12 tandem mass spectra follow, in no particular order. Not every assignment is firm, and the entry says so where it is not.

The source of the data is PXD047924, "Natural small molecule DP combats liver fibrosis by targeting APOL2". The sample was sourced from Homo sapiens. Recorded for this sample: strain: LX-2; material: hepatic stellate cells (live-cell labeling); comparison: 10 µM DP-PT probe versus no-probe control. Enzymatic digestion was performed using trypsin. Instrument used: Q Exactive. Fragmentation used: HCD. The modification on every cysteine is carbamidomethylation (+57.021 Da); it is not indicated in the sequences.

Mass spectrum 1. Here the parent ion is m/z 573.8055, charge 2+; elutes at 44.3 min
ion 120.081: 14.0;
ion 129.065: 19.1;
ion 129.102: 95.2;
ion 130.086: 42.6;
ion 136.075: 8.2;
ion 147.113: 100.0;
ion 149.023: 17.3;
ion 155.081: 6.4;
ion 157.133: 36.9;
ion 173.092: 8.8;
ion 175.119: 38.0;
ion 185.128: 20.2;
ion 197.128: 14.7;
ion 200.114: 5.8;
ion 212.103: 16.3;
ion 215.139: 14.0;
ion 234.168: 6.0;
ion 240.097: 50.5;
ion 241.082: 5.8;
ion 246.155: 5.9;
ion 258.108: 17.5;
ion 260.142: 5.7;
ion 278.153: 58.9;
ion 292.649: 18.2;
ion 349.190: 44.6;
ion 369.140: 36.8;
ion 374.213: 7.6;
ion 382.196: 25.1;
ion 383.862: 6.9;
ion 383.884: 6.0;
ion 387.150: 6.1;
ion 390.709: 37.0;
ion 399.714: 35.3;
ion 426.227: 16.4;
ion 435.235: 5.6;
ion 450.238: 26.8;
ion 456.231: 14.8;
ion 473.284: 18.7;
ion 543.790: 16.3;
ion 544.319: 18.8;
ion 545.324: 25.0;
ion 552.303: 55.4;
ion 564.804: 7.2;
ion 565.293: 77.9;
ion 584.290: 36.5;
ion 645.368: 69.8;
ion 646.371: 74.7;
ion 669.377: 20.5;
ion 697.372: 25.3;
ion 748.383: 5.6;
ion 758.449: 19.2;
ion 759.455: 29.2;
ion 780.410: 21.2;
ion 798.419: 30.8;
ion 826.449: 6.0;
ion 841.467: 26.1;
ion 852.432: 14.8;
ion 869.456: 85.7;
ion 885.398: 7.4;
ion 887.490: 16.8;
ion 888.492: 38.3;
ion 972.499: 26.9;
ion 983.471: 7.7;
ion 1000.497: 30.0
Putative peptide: [Carbamyl]-RQQQLTAMK
How sure: leaning, 80%
Assignments: 129.10: y1-H2O, 130.09: y1-NH3, 147.11: y1, 155.08: int(TA-H2O), 173.09: int(TA), 197.13: int(LT-H2O), 200.11: b1, 215.14: int(LT), 260.14: y2-H2O, 278.15: y2, 292.65: b4++, 349.19: y3, 390.71: b6-H2O++, 399.71: b6++, 426.23: b7-H2O++, 435.24: b7++, 450.24: y4, 456.23: b3, 564.80: precursor-H2O++, 565.29: precursor-NH3++, 584.29: b4, 669.38: a5, 697.37: b5, 780.41: b6-H2O, 798.42: b6, 841.47: a7, 852.43: b7-NH3, 869.46: b7, 972.50: a8, 983.47: b8-NH3, 1000.50: b8

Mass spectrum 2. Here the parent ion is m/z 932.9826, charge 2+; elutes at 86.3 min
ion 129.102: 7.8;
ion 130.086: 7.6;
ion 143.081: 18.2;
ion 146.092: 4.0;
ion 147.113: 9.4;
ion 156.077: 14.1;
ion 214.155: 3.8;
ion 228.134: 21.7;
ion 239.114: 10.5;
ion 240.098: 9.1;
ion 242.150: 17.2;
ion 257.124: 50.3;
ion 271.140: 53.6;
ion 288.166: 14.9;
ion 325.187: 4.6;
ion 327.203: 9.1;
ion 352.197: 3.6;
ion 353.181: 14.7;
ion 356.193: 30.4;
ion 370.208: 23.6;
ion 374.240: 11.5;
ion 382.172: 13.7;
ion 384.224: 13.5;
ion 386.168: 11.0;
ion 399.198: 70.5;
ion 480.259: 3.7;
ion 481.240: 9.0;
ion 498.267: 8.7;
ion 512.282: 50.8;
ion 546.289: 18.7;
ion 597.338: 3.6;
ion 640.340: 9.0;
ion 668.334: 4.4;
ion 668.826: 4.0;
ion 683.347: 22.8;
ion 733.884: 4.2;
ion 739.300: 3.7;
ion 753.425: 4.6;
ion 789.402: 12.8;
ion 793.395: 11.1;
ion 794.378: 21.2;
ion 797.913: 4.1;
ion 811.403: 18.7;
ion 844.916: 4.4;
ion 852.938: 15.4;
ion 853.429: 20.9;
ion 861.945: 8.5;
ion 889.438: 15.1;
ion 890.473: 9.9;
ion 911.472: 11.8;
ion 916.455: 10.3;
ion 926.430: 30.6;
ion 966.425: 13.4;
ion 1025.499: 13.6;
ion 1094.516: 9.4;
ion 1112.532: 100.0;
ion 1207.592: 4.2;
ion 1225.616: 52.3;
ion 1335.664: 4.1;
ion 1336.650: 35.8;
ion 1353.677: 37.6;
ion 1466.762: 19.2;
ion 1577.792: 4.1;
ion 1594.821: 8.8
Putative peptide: [Carbamyl]-VQQLQISVDQHGDNLK
How sure: fairly confident, 85%
PTMs: carbamylation on the N-terminus
Formula: C78H129N25O28
Theoretical neutral mass: 1863.9439 Da
Bond coverage: 13 of 15
Stretches of unproven order: G12-D13, N14-L15
Assignments: 129.10: y1-H2O, 130.09: y1-NH3, 143.08: b1, 147.11: y1, 214.16: int(QL-CO), 228.13: int(NL), 242.15: int(QL), 257.12: int(QQ), 271.14: b2, 370.21: int(QQL), 374.24: y3, 382.17: b3-NH3, 399.20: b3, 498.27: int(QQLQ), 512.28: b4, 546.29: y5, 640.34: b5, 668.33: y12-H2O++, 668.83: y12-NH3++, 683.35: y6, 733.88: y13++, 753.43: b6, 789.40: y14-NH3++, 793.40: y7-H2O, 794.38: y7-NH3, 797.91: y14++, 811.40: y7, 852.94: y15-H2O++, 853.43: y15-NH3++, 861.95: y15++, 926.43: y8, 1025.50: y9, 1094.52: y10-H2O, 1112.53: y10, 1225.62: y11, 1335.66: y12-H2O, 1336.65: y12-NH3, 1353.68: y12, 1466.76: y13, 1577.79: y14-NH3, 1594.82: y14

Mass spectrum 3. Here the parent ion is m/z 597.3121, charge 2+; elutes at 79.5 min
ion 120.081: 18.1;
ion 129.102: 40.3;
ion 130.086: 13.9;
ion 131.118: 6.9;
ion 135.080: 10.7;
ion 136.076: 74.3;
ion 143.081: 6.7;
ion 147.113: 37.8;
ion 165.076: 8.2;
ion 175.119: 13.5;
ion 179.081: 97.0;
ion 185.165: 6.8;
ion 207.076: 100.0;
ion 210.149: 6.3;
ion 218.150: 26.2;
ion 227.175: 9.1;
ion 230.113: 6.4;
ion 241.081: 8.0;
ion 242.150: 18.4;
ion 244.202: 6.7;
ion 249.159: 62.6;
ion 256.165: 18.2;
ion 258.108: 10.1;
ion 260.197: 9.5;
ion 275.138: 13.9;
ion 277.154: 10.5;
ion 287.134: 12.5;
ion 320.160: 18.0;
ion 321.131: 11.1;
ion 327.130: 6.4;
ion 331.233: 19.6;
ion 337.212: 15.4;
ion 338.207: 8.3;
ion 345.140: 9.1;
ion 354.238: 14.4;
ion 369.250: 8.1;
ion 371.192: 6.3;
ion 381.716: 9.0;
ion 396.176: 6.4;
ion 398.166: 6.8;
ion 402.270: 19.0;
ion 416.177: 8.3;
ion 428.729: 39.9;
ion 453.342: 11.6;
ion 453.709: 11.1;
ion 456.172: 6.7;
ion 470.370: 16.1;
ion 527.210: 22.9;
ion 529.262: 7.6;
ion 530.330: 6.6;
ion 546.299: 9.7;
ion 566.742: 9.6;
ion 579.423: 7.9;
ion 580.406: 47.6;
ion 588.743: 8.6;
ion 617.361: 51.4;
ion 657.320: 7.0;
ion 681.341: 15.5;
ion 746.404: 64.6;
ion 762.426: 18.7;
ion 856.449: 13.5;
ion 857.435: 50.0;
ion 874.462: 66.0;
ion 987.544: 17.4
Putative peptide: [Carbamyl]-YIQESQALAK
How sure: fairly confident, 85%
PTMs: carbamylation on the N-terminus
Formula: C52H84N14O18
Theoretical neutral mass: 1192.6088 Da
Bond coverage: 9 of 9
Stretches of unproven order: none
Assignments: 129.10: y1-H2O, 130.09: y1-NH3, 136.08: immonium Y, 147.11: y1, 179.08: a1, 207.08: b1, 218.15: y2, 230.11: int(QE-CO), 242.15: int(IQ), 256.17: int(ALA), 258.11: int(QE), 287.13: int(SQA), 320.16: b2, 327.13: int(QES-H2O), 331.23: y3, 345.14: int(QES), 371.19: int(IQE), 402.27: y4, 416.18: int(ESQA), 428.73: y8-H2O++, 530.33: y5, 617.36: y6, 746.40: y7, 856.45: y8-H2O, 857.44: y8-NH3, 874.46: y8, 987.54: y9

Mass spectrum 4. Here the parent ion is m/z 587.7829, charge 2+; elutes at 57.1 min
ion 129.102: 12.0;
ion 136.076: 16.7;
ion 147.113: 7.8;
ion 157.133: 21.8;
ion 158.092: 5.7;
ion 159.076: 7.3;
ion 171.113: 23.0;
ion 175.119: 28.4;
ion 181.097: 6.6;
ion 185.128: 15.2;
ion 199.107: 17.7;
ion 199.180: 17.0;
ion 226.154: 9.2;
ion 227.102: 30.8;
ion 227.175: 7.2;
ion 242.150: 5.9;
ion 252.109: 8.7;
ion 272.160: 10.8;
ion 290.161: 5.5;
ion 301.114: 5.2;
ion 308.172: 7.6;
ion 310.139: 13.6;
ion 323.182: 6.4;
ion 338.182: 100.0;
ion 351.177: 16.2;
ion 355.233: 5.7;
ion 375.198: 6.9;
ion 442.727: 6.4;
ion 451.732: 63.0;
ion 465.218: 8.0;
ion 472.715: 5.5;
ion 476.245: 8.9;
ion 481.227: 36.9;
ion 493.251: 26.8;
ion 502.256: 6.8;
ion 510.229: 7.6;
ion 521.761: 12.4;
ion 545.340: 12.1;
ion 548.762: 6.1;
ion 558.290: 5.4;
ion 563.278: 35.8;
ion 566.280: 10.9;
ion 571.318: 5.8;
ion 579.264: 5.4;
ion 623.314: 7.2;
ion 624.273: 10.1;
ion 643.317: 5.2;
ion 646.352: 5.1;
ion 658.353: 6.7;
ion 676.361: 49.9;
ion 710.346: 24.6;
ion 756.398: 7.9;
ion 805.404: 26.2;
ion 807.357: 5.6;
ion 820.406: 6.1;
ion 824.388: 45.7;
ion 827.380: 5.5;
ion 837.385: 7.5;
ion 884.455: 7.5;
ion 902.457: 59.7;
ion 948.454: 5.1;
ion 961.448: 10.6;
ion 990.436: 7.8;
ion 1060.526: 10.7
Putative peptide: [Carbamyl]-GIHNSIGDYR
How sure: leaning, 80%
Assignments: 136.08: immonium Y, 158.09: y1-NH3, 175.12: y1, 323.18: a3, 338.18: y2, 351.18: b3, 465.22: b4, 472.72: y8-NH3++, 481.23: y8++, 510.23: y4, 579.26: precursor-NH3++, 623.31: y5, 710.35: y6, 807.36: y7-NH3, 824.39: y7, 837.39: b8, 961.45: y8

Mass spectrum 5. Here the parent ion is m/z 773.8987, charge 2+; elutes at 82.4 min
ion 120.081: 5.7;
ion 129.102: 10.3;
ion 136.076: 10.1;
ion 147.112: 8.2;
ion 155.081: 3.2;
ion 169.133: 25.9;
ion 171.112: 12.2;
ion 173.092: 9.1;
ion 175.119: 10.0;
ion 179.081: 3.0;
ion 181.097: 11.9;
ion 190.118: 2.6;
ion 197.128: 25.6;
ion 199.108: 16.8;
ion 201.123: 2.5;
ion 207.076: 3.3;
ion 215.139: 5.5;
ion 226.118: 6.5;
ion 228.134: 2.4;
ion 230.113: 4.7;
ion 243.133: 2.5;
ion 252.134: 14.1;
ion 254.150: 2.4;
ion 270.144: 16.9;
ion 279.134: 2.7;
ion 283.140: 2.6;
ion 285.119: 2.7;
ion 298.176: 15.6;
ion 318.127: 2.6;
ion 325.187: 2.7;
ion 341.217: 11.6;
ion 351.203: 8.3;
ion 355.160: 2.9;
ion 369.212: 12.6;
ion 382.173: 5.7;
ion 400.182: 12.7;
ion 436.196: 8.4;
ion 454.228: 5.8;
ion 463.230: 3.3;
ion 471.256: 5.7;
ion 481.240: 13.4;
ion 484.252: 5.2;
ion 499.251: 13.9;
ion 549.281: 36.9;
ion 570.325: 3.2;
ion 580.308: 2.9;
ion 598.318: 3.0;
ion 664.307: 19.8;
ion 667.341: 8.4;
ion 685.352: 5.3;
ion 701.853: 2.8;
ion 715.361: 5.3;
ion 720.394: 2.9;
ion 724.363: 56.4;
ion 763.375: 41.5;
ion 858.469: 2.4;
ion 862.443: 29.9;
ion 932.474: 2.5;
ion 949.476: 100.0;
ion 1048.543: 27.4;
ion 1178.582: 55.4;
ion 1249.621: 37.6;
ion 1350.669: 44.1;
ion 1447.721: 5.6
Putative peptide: none found

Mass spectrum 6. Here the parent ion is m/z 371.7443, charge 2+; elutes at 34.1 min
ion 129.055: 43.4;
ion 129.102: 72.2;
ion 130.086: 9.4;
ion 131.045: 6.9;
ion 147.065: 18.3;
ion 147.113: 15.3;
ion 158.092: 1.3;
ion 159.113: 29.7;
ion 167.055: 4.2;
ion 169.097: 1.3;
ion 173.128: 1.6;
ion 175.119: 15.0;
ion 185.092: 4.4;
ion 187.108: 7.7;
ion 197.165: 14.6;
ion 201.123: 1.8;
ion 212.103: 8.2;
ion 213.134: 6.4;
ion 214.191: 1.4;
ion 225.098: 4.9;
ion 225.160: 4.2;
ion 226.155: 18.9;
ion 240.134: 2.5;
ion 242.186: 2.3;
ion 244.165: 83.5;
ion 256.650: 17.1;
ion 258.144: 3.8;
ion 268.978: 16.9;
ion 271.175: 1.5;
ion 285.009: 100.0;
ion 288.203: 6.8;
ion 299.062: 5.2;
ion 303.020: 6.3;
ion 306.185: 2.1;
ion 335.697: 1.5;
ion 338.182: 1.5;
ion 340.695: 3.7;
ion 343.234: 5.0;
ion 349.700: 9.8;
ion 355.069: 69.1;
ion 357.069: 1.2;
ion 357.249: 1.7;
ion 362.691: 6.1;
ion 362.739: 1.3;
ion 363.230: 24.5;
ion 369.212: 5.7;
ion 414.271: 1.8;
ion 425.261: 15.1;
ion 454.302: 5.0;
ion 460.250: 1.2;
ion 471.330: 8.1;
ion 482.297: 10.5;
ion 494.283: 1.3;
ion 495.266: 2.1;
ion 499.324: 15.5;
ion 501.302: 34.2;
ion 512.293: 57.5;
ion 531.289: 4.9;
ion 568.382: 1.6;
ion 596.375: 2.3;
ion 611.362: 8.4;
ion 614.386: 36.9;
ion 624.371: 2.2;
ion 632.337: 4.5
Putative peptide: KLSGLPK
How sure: confident, 99%
PTMs: none
Formula: C34H63N9O9
Theoretical neutral mass: 741.4749 Da
Bond coverage: 6 of 6
Stretches of unproven order: none
Assignments: 129.10: y1-H2O, 130.09: y1-NH3, 147.11: y1, 214.19: a2, 225.16: b2-NH3, 226.16: y2-H2O, 240.13: int(LSG-H2O), 242.19: b2, 244.17: y2, 258.14: int(LSG), 357.25: y3, 362.74: precursor-H2O++, 363.23: precursor-NH3++, 369.21: b4-NH3, 414.27: y4, 471.33: a5, 482.30: b5-NH3, 499.32: b5, 501.30: y5, 568.38: a6, 596.38: b6, 614.39: y6

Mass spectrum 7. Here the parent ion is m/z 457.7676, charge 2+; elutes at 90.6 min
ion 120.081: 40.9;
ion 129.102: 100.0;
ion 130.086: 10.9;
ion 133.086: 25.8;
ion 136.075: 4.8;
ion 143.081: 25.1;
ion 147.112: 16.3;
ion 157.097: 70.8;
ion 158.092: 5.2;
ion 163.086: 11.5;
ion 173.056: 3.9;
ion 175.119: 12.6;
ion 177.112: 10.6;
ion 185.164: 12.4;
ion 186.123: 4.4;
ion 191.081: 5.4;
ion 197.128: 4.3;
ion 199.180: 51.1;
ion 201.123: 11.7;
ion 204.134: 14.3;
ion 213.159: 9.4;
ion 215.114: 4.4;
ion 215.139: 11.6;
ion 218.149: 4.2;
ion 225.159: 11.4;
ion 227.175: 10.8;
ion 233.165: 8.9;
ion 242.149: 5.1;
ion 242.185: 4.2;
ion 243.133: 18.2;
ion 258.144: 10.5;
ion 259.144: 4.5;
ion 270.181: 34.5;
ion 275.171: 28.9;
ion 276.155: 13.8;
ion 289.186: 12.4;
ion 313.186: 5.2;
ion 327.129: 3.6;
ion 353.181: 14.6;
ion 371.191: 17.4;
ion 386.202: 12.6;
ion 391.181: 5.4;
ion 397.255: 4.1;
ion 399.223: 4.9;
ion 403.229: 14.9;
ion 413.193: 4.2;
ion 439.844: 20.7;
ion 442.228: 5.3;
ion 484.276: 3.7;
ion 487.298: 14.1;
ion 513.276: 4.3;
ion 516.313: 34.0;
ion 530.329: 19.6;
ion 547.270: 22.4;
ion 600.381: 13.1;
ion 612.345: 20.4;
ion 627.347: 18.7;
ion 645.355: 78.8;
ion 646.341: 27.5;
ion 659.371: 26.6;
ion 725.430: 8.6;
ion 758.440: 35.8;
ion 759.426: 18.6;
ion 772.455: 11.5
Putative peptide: [Carbamyl]-LIELQAGK
How sure: fairly confident, 90%
PTMs: carbamylation on the N-terminus
Formula: C40H71N11O13
Theoretical neutral mass: 913.5233 Da
Bond coverage: 7 of 7
Stretches of unproven order: none
Assignments: 129.10: a1, 130.09: y1-NH3, 147.11: y1, 157.10: b1, 186.12: y2-H2O, 204.13: y2, 215.14: int(IE-CO), 242.15: int(LQ), 242.19: a2, 243.13: int(IE), 258.14: y3-NH3, 270.18: b2, 275.17: y3, 313.19: int(LQA), 353.18: int(ELQ-H2O), 371.19: int(ELQ), 386.20: y4-NH3, 399.22: b3, 403.23: y4, 442.23: int(ELQA), 484.28: int(IELQ), 516.31: y5, 627.35: y6-H2O, 645.36: y6, 758.44: y7

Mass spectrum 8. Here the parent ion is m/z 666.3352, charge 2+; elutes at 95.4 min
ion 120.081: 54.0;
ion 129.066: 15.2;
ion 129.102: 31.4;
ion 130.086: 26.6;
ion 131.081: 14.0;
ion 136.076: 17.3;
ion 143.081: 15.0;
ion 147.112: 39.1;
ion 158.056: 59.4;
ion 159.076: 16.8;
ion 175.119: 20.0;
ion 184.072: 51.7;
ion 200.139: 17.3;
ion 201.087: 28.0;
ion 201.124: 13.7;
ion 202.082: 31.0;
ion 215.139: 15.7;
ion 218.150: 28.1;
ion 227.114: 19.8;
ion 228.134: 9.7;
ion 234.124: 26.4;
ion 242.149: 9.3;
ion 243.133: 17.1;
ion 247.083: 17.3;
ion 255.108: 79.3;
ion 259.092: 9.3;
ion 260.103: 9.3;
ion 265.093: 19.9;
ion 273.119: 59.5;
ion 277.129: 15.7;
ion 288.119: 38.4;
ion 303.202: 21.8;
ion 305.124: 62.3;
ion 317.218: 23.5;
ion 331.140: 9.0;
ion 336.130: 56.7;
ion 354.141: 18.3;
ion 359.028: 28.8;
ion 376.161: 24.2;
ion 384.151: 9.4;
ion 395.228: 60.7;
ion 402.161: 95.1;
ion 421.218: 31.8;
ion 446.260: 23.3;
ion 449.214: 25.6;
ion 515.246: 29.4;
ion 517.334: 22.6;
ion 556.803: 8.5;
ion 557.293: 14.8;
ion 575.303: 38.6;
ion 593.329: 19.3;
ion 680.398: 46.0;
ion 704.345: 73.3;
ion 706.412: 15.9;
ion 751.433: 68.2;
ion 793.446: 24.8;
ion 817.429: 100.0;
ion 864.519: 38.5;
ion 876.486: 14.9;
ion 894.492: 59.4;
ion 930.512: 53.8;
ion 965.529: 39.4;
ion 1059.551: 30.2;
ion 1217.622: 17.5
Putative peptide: [Carbamyl]-ASAELIEEEVAK
How sure: fairly confident, 90%
PTMs: carbamylation on the N-terminus
Formula: C56H94N14O23
Theoretical neutral mass: 1330.6616 Da
Bond coverage: 11 of 11
Stretches of unproven order: none
Assignments: 129.10: y1-H2O, 130.09: y1-NH3, 131.08: int(SA-CO), 147.11: y1, 159.08: int(SA), 184.07: b2-H2O, 200.14: y2-H2O, 201.09: int(AE), 201.12: y2-NH3, 202.08: b2, 215.14: int(EL-CO), 218.15: y2, 243.13: int(EL), 255.11: b3-H2O, 259.09: int(EE), 273.12: b3, 288.12: int(SAE), 317.22: y3, 384.15: b4-H2O, 402.16: b4, 446.26: y4, 515.25: b5, 557.29: y5-H2O, 575.30: y5, 704.35: y6, 817.43: y7, 930.51: y8, 1059.55: y9, 1217.62: y11

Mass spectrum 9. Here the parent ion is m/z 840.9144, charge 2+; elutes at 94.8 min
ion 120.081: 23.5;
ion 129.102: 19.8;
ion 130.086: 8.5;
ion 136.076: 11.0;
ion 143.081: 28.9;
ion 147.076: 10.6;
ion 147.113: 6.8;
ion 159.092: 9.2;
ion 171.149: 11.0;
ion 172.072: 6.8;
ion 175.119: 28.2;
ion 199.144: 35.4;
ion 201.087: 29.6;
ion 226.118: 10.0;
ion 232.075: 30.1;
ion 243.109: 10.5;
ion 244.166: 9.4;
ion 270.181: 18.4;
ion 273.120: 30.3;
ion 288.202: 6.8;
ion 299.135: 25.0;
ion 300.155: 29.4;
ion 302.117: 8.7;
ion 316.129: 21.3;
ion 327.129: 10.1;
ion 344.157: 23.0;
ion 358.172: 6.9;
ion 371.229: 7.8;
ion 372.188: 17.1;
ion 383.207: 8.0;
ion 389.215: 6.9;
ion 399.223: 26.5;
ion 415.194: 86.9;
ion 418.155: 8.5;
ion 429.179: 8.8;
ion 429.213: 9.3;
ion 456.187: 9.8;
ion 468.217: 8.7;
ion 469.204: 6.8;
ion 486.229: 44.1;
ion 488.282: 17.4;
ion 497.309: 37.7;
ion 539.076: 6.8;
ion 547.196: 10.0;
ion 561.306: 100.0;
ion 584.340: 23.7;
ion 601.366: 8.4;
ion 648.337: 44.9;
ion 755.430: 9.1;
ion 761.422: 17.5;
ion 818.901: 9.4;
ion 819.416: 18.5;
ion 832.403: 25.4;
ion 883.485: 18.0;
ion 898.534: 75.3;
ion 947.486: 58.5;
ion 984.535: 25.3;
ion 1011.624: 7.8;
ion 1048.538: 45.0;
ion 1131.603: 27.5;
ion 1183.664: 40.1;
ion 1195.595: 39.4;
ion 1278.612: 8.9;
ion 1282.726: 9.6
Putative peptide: [Carbamyl]-VTNGAFTGEISP[Oxidation]GMIK
How sure: leaning, 65%
Other contenders: [Carbamyl]-VTNGAFTGEISPGM[Oxidation]IK, doubtful, 25%
Too few site-determining ions to place the modification firmly.
Assignments (best match): 120.08: immonium F, 129.10: y1-H2O, 130.09: y1-NH3, 143.08: b1, 147.11: y1, 172.07: int(NG), 201.09: int(SP[Oxidation]), 226.12: b2-H2O, 243.11: int(NGA), 273.12: int(TNG), 300.16: int(GEI), 302.12: int(P[Oxidation]GM), 344.16: int(TNGA), 358.17: b3, 415.19: b4, 468.22: b5-H2O, 469.20: b5-NH3, 486.23: b5, 561.31: y5, 648.34: y6, 761.42: y7, 832.40: precursor-NH3++, 947.49: y9, 1048.54: y10, 1195.60: y11

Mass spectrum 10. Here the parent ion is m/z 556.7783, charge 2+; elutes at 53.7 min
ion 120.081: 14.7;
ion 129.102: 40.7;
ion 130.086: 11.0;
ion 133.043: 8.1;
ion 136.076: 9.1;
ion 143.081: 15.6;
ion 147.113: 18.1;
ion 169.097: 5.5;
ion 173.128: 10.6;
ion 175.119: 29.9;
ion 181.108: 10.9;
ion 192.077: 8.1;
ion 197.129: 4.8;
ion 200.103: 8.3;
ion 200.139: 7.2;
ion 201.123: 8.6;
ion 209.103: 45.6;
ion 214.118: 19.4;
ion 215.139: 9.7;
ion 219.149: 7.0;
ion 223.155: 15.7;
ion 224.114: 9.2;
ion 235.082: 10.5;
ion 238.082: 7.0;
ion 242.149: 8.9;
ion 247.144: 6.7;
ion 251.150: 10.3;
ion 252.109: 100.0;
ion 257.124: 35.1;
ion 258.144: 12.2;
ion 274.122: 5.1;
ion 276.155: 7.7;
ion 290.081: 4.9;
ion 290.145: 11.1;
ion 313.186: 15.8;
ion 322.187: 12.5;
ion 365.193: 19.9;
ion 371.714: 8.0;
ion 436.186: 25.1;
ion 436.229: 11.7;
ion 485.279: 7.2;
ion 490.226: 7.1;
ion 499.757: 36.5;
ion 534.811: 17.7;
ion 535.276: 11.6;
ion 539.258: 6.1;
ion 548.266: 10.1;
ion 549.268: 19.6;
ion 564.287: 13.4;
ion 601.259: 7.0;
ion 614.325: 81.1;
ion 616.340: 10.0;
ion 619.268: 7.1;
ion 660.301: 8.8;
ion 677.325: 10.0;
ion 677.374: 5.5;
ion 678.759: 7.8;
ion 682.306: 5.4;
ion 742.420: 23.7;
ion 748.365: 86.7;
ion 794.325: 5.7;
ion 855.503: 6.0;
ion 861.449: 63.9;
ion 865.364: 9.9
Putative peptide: [Carbamyl]-AHIAQLCEK
How sure: fairly confident, 90%
PTMs: carbamylation on the N-terminus
Formula: C46H77N15O15S
Theoretical neutral mass: 1111.5444 Da
Bond coverage: 8 of 8
Stretches of unproven order: none
Assignments: 129.10: y1-H2O, 130.09: y1-NH3, 133.04: immonium C(cam), 147.11: y1, 200.10: int(AQ), 223.16: int(HI-CO), 224.11: a2, 242.15: int(QL), 251.15: int(HI), 252.11: b2, 258.14: y2-H2O, 274.12: int(LC), 276.16: y2, 290.08: int(CE), 313.19: int(IAQ), 322.19: int(HIA), 365.19: b3, 436.19: y3, 436.23: b4, 499.76: y8++, 548.27: precursor-NH3++, 549.27: y4, 564.29: b5, 660.30: y5-NH3, 677.33: y5, 677.37: b6, 748.37: y6, 861.45: y7

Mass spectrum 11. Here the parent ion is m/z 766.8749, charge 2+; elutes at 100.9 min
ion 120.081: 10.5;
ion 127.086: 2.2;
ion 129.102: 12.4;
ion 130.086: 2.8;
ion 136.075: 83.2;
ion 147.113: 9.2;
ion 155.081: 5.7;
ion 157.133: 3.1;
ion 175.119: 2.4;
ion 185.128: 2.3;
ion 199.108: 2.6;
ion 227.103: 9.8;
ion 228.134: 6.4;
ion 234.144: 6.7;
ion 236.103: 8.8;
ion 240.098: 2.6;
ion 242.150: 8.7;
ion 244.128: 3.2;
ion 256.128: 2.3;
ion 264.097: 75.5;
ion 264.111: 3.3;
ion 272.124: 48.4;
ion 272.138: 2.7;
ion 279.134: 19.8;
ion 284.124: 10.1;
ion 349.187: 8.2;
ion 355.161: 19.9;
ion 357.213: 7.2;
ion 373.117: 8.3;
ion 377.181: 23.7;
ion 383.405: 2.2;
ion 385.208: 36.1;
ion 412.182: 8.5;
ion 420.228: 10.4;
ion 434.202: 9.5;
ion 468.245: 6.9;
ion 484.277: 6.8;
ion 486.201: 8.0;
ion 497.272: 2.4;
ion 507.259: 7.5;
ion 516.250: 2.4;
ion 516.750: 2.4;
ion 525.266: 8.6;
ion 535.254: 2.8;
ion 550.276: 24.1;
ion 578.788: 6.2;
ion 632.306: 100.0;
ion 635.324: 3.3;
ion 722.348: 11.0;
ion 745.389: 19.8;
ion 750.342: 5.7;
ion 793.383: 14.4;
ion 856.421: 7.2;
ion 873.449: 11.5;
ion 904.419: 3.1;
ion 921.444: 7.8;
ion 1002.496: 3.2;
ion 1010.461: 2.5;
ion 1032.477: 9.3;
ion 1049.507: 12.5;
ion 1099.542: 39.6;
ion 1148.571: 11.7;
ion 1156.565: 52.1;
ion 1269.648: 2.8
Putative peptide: [Carbamyl]-GYLGPEQLPDCLK
How sure: leaning, 80%
Assignments: 127.09: int(GP-CO), 129.10: y1-H2O, 130.09: y1-NH3, 136.08: immonium Y, 147.11: y1, 155.08: int(GP), 199.11: int(PE-CO), 227.10: int(PE), 236.10: a2, 242.15: int(QL), 264.10: b2, 284.12: int(GPE), 349.19: a3, 355.16: int(PEQ), 373.12: int(PDC), 377.18: b3, 412.18: int(GPEQ), 420.23: y3, 434.20: b4, 468.25: int(PEQL), 486.20: int(LPDC), 535.25: y4, 550.28: y9++, 578.79: y10++, 632.31: y5, 635.32: y11++, 745.39: y6, 856.42: y7-NH3, 873.45: y7, 1002.50: y8, 1099.54: y9, 1156.57: y10, 1269.65: y11

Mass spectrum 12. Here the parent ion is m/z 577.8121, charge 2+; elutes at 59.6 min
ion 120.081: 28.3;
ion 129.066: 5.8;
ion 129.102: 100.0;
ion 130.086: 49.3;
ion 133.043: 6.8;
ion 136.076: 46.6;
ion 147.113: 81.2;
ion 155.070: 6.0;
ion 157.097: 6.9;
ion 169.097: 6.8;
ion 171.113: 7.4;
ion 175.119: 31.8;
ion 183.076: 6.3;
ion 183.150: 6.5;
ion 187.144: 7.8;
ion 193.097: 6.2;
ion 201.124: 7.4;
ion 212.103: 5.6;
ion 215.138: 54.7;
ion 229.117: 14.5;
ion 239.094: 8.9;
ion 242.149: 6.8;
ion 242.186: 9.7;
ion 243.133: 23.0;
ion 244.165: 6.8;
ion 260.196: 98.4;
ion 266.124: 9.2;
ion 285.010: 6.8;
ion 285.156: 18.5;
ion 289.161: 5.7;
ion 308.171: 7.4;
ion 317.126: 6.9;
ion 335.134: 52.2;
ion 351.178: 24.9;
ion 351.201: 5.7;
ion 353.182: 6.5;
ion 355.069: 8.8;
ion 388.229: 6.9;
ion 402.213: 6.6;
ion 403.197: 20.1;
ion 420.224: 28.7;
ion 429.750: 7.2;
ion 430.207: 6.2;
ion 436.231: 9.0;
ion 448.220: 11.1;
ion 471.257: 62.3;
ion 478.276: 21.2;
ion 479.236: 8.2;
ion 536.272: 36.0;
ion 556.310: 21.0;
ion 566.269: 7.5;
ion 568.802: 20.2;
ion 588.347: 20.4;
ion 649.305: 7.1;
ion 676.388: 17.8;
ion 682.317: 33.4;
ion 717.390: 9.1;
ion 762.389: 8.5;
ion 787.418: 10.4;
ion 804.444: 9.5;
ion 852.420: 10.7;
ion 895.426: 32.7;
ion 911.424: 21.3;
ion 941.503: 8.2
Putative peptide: [Carbamyl]-GIHQSTIDLK
How sure: fairly confident, 85%
PTMs: carbamylation on the N-terminus
Formula: C49H83N15O17
Theoretical neutral mass: 1153.6091 Da
Bond coverage: 6 of 9
Stretches of unproven order: G1-I2, T6-D8
Assignments: 129.10: y1-H2O, 130.09: y1-NH3, 147.11: y1, 242.19: y2-H2O, 260.20: y2, 351.18: b3, 448.22: b8++, 471.26: y8++, 479.24: b4, 566.27: b5, 568.80: precursor-H2O++, 649.31: b6-H2O, 676.39: y6, 762.39: b7-H2O, 787.42: y7-NH3, 804.44: y7, 895.43: b8, 941.50: y8